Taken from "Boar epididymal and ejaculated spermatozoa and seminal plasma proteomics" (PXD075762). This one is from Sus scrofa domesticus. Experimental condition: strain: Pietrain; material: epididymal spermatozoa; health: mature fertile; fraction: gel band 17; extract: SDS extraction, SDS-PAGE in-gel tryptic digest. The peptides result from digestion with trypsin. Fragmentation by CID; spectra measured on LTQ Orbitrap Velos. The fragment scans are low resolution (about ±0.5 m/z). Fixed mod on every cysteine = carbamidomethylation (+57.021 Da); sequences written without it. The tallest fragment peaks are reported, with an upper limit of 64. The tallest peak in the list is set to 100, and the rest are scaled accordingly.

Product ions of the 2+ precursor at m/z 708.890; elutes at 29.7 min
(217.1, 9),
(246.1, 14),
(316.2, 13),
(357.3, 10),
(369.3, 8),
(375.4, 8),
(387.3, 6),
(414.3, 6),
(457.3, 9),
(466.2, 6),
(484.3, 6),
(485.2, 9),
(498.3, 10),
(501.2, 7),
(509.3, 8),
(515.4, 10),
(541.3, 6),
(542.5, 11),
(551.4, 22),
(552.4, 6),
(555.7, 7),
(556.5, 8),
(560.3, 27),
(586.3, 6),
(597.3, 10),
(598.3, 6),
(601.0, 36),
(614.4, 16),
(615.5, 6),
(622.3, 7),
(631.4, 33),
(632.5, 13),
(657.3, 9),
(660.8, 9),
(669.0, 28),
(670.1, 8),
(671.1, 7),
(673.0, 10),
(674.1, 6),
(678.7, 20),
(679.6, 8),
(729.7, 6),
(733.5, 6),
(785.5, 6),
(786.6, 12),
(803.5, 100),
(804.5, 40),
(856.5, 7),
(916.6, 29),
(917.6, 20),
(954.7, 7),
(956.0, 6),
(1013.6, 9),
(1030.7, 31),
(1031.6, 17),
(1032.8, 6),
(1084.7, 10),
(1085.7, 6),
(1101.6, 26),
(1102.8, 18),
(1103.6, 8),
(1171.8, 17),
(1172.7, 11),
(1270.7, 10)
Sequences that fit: {"SEVANLTAAGKEVK": "99%"}
Elemental formula: C60H105N17O22; Matched intensity: 69%; Backbone bonds with an ion: 10 of 13; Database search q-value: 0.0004; Protein: ATP synthase subunit gamma (ATP5C1, A0A0B8RW24); Protein positions: 116-129; Organism: Sus scrofa; Residues whose order the peaks leave open: S1-E2, T7-A8, G10-K11
Fragment matches:
y(2) 246.1
y(3) 375.4
y(5) 560.3
y(6) 631.4
y(8) 803.5
y(9) 916.6
y(10) 1030.7
y(11) 1101.6
y(11)++ 551.4
y(12)++ 601.0
b(2) 217.1
b(3) 316.2
b(4) 387.3
b(5) 501.2
b(6) 614.4
b(12) 1171.8
b(13) 1270.7
y(3)-H2O 357.3
y(8)-H2O 785.5
y(10)-NH3 1013.6
y(11)-NH3 1084.7
b(4)-H2O 369.3
b(5)-NH3 484.3
b(6)-NH3 597.3
y(5)-H2O or y(11)-H2O++ 542.5
b(6) isotope 615.5
y(6) isotope 632.5
y(8) isotope 804.5
y(9) isotope 917.6
y(10) isotope 1031.6
y(11)-NH3 isotope 1085.7
y(11) isotope 1102.8
b(12) isotope 1172.7